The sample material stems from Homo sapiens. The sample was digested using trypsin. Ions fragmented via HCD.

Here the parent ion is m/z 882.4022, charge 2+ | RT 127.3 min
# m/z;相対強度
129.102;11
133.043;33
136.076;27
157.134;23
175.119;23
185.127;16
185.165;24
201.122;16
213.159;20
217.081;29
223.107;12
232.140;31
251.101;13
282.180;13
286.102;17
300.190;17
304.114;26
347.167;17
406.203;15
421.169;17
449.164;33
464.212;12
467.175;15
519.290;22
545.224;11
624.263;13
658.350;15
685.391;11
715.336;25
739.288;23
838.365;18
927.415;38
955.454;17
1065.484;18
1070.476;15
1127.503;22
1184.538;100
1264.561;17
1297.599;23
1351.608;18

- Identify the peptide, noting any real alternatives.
  SESYIGGN(deam)C(cam)YILSGSR (prob. 99%)

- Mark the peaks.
  1184.538 -> y11, 449.164 -> b4-18, 133.043 -> immonium C(cam), 217.081 -> b2, 136.076 -> immonium Y, 304.114 -> b3, 1297.599 -> y12, 175.119 -> y1, 1127.503 -> y10, 519.290 -> y5, 955.454 -> y8, 286.102 -> b3-18, 201.122 -> int LS, 467.175 -> b4, 406.203 -> y4, 1070.476 -> y9, 251.101 -> int SY, 223.107 -> int SY-28

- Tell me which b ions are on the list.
  b2, b3 and b4.

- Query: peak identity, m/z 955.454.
  That's y8 at m/z 955.454, in other words the last 8 residues (CYILSGSR), charge 1+.